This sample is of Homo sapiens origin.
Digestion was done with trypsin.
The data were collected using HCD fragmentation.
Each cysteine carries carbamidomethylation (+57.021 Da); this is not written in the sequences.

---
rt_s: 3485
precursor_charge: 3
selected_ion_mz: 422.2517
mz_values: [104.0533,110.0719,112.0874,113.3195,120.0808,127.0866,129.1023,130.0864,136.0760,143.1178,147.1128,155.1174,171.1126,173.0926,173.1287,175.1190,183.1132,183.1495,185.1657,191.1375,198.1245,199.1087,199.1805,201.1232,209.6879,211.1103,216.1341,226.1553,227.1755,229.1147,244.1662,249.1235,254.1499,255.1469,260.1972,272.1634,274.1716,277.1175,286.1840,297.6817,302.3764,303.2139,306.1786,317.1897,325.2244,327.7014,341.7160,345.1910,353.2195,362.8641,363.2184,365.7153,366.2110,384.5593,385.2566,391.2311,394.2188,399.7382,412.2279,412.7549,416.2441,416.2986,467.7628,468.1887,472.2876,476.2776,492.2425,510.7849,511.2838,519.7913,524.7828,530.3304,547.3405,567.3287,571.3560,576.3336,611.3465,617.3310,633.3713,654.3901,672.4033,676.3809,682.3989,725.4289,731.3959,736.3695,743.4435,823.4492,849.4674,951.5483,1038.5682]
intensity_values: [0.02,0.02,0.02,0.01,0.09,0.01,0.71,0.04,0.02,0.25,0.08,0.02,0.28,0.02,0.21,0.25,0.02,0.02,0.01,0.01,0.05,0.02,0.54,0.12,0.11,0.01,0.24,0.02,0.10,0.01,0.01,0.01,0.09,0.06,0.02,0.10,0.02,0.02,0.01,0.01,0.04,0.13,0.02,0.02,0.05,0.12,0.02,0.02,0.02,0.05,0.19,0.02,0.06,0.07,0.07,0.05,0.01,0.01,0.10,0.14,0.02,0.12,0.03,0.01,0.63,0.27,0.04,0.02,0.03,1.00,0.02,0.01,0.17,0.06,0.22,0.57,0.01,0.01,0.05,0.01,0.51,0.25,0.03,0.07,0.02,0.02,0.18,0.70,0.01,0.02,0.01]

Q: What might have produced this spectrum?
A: LLSKFEMIKR
Conf.: very strong

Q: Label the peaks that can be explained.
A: 104.05: immonium M; 112.09: immonium R-NH3; 120.08: immonium F; 173.13: LS-CO internal; 175.12: y1; 183.11: LS-H2O internal; 198.12: SK-H2O internal; 199.18: a2; 201.12: LS internal; 216.13: SK internal; 227.18: b2; 249.12: FE-CO internal; 274.17: y4 2+; 277.12: FE internal; 286.18: y2-NH3; 303.21: y2; 384.56: y9 3+; 412.23: y6 2+; 416.30: y3; 467.76: y7-NH3 2+; 476.28: y7 2+; 492.24: SKFE internal; 510.78: y8-H2O 2+; 511.28: y8-NH3 2+; 519.79: y8 2+; 547.34: y4; 567.33: y9-H2O 2+; 571.36: b5-H2O; 576.33: y9 2+; 676.38: y5; 823.45: y6; 951.55: y7; 1038.57: y8